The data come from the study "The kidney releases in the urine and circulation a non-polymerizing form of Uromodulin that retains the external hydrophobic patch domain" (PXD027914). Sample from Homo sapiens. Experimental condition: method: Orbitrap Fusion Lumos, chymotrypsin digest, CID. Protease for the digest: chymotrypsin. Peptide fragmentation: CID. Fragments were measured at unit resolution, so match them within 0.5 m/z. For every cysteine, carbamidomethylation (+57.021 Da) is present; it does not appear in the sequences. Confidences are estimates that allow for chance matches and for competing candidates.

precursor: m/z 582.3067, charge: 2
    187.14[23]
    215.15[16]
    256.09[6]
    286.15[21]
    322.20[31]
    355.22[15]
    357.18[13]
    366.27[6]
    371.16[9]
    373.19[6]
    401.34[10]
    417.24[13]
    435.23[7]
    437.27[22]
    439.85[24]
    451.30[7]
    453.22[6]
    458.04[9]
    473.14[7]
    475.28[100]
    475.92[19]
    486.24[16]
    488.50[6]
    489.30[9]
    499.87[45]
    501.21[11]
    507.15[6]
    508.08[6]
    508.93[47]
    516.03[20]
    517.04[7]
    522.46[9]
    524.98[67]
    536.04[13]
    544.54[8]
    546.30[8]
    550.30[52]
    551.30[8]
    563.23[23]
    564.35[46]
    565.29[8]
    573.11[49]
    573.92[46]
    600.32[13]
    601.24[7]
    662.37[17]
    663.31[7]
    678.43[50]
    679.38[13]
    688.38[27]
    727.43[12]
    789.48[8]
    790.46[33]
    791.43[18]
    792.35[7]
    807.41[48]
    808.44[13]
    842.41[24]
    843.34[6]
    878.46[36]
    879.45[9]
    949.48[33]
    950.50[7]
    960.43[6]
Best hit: DVAAEKIDRF
Match confidence: near certain
Modifications: none
Theoretical neutral mass: 1162.5982 Da
Explained intensity: 63%
Backbone bonds with an ion: 9 of 9
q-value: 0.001
Neutral mass: 1162.599 Da
Explained peaks: 322.20 = y2 | 437.27 = y3 | 550.30 = y4 | 678.43 = y5 | 807.41 = y6 | 878.46 = y7 | 439.85 = y7++ | 949.48 = y8 | 475.28 = y8++ | 524.98 = y9++ | 215.15 = b2 | 286.15 = b3 | 357.18 = b4 | 486.24 = b5 | 727.43 = b7 | 842.41 = b8 | 499.87 = b9++ | 789.48 = y6-H2O | 790.46 = y6-NH3 | 187.14 = a2 | 573.11 = precursor-H2O++ | 551.30 = y4 isotope | 679.38 = y5 isotope | 791.43 = y6-NH3 isotope | 808.44 = y6 isotope | 843.34 = b8 isotope | 879.45 = y7 isotope | 950.50 = y8 isotope